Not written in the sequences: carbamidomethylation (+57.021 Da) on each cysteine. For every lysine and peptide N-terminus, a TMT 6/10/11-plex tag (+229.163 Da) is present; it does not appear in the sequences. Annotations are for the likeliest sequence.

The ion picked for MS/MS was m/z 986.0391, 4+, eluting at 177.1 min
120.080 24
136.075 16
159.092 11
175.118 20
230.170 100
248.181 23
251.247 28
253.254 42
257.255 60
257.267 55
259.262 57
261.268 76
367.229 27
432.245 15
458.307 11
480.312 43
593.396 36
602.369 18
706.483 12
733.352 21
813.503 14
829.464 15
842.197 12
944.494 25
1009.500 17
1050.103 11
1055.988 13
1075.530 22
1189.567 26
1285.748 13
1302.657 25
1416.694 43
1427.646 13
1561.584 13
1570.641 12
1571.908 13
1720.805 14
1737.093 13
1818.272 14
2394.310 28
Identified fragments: 175.118: y1+, 458.307: y4+, 829.464: y7+, 944.494: y8+, 1075.530: y9+, 1189.567: y10+, 1302.657: y11+, 1416.694: y12+, 367.229: b1+, 480.312: b2+, 593.396: b3+, 706.483: b4+, 1050.103: b14++, 2394.310: b17-H2O+, 120.080: immonium F, 159.092: immonium W, 230.170: whole tag
Candidate: HIILGTQQFKPTEFANQINLNMDNAWGILR (prob. 0.90)
Source protein: Eukaryotic translation initiation factor 3 subunit D (MGAL_10B036759, A0A8B6EC57)
Measured neutral mass: 3940.127 Da
Order not fixed by the main ion series: G5-F14, A15-I18, N24-W26, G27-L29

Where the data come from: This sample is of Mytilus galloprovincialis origin. Experimental condition: material: oocytes; multiplexed conditions: seawater control, DMSO 1.5 M, ethylene glycol 1.5 M, each cryoprotectant with flash freezing or monitored slow freezing; fraction: 8. Protease for the digest: trypsin. The experiment used LTQ Orbitrap Elite as its mass spectrometer.